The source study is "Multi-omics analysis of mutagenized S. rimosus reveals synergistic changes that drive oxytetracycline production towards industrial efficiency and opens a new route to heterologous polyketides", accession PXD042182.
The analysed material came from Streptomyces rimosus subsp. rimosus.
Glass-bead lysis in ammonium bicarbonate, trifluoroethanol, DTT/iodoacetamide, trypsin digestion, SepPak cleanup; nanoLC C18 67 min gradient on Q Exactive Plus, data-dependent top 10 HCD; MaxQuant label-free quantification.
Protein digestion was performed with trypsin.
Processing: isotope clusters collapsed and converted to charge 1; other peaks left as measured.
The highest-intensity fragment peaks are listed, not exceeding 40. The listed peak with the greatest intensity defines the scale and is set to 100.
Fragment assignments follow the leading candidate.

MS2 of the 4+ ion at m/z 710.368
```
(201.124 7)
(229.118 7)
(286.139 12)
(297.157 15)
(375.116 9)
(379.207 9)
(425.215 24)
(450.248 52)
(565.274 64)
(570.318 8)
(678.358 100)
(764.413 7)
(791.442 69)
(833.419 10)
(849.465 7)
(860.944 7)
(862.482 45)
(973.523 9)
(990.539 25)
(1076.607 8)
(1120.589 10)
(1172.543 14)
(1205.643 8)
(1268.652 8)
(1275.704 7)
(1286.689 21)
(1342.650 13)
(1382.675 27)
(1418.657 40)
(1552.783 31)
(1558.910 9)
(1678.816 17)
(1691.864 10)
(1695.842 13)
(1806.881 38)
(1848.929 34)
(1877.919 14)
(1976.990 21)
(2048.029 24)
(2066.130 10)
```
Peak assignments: 379.207 (y3) | 450.248 (y4) | 565.274 (y5) | 678.358 (y6) | 791.442 (y7) | 862.482 (y8) | 990.539 (y9) | 1286.689 (y12) | 2066.130 (y19) | 286.139 (b3) | 1342.650 (b13) | 1552.783 (b15) | 860.944 (b17++) | 1848.929 (b18) | 1976.990 (b19) | 2048.029 (b20) | 201.124 (int(DL-CO)) | 229.118 (int(DL)) | 297.157 (int(PAQ)) | 375.116 (int(DSGD)) | 425.215 (int(PAQQ)) | 570.318 (int(PVHVH))
Matches:
1. AVDSGDLDPVHVHPLPAQQAILDAFGR (confidence 0.90)
Modified residues: none
Explained intensity: 70%
Cleavages seen: 12 of 26